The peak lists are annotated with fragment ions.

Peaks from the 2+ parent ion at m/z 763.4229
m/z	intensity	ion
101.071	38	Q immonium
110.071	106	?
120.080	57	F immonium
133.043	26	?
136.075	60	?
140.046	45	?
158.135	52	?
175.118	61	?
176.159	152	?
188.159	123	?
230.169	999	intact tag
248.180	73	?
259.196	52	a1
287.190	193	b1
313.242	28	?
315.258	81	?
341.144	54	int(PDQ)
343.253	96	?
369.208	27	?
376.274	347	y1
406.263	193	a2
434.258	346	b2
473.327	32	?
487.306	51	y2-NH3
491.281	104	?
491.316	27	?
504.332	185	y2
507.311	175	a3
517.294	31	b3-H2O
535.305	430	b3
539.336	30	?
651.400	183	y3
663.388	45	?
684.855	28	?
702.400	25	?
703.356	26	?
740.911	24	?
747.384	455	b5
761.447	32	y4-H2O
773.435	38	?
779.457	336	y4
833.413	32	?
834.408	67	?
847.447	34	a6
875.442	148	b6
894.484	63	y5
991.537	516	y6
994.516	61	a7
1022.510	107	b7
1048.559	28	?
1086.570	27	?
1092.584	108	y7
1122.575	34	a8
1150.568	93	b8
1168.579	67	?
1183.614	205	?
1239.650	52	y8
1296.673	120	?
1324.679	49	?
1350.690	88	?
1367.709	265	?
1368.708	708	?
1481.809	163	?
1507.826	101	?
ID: [TMT6plex]-GFTPDQFQK[TMT6plex] (99%)
Chemical formula: C65[13C]8H110N14[15N]2O19
Bond coverage: 8 of 8
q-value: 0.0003
Protein match: DNA replication licensing factor MCM7 (MCM7, A7SEF9)
Position in protein: 687-695
Protein's organism: Nematostella vectensis
Precursor neutral mass: 1524.831 Da
Residues whose order the peaks leave open: none

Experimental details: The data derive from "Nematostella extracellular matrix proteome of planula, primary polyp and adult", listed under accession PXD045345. Species of origin: Nematostella vectensis. Sample conditions: material: decellularized mesoglea (extracellular matrix). Protease used: trypsin. Instrument: Q Exactive.